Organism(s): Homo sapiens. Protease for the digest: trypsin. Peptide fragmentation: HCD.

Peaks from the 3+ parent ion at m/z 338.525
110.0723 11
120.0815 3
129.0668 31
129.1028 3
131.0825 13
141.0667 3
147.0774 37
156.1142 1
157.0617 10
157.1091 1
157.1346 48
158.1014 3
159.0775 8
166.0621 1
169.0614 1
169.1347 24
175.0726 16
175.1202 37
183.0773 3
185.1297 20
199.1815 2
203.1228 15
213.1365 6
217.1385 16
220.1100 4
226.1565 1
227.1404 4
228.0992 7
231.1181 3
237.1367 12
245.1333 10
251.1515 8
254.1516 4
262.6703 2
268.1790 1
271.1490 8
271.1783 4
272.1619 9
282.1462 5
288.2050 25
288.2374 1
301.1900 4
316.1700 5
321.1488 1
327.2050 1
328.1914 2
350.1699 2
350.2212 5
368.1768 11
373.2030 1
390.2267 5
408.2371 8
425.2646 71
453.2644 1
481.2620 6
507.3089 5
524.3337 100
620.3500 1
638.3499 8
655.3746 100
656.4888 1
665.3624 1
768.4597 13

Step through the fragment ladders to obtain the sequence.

The neutral mass is 1012.553 Da for the 3+ precursor at m/z 338.525.

y ladder, read from the C-terminal end, beginning with water plus a proton (19.018):
y1 175.1202: +156.1024 = R
y2 288.2050: +113.0848 = L/I
y3 425.2646: +137.0596 = H
y4 524.3337: +99.0691 = V
y5 655.3746: +131.0409 = M
y6 768.4597: +113.0851 = L/I
How far from the last y ion to MH+? 245.10 = tentatively M + N, order unknown

Putting the steps together: <245.10>LMVHLR. This is not a full sequence. Leu and Ile weigh the same, so both are written L.

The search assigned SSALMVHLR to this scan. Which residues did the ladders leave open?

Gap 245.10 -> SSA (245.101)
The peptide's calculated mass is 1012.549 Da.

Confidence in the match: confident
Matched peaks: [(110.0723, "Imm-H"), (131.0825, "SA-CO internal"), (141.0667, "SA-H2O internal"), (147.0774, "a2"), (157.0617, "b2-H2O"), (157.1091, "y1-H2O"), (157.1346, "AL-CO internal"), (159.0775, "SA internal"), (175.0726, "b2"), (175.1202, "y1"), (185.1297, "AL internal"), (203.1228, "MV-CO internal"), (213.1365, "y3++"), (217.1385, "LM-CO internal"), (228.0992, "b3-H2O"), (231.1181, "MV internal"), (237.1367, "VH internal"), (245.1333, "LM internal"), (251.1515, "HL internal"), (254.1516, "SAL-H2O internal"), (262.6703, "y4++"), (271.1783, "y2-NH3"), (272.1619, "SAL internal"), (288.2050, "y2"), (316.1700, "ALM internal"), (328.1914, "y5++"), (350.2212, "VHL internal"), (368.1768, "MVH internal"), (408.2371, "y3-NH3"), (425.2646, "y3"), (481.2620, "LMVH internal"), (507.3089, "y4-NH3"), (524.3337, "y4"), (638.3499, "y5-NH3"), (655.3746, "y5"), (768.4597, "y6")]